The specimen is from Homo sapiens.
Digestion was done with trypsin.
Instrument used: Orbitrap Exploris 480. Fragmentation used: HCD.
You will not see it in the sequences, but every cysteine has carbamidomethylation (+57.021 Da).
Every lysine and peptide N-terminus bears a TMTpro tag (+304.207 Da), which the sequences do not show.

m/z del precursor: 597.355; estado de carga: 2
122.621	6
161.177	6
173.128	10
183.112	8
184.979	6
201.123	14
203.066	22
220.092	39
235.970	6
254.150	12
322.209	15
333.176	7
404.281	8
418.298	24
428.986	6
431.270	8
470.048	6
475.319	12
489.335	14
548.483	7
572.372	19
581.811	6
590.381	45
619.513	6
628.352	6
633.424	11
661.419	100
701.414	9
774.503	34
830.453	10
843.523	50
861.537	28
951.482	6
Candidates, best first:
1. LATALSLSN 99%
Chemical formula: C46[13C]7H93N11[15N]2O17 | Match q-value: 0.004 | Protein: Apolipoprotein B-100 (APOB, P04114) | Species: Homo sapiens | Precursor neutral mass: 1192.695 Da | Termini: one end was not made by the enzyme | Residues whose order the peaks leave open: S8-N9
Peaks accounted for: 173.128 = internal LS-CO, 183.112 = internal LS-H2O, 201.123 = internal LS, 203.066 = y2-NH3, 220.092 = y2, 333.176 = y3, 418.298 = b1, 489.335 = b2, 572.372 = b3-H2O, 590.381 = b3, 633.424 = a4, 661.419 = b4, 774.503 = b5, 843.523 = b6-H2O, 861.537 = b6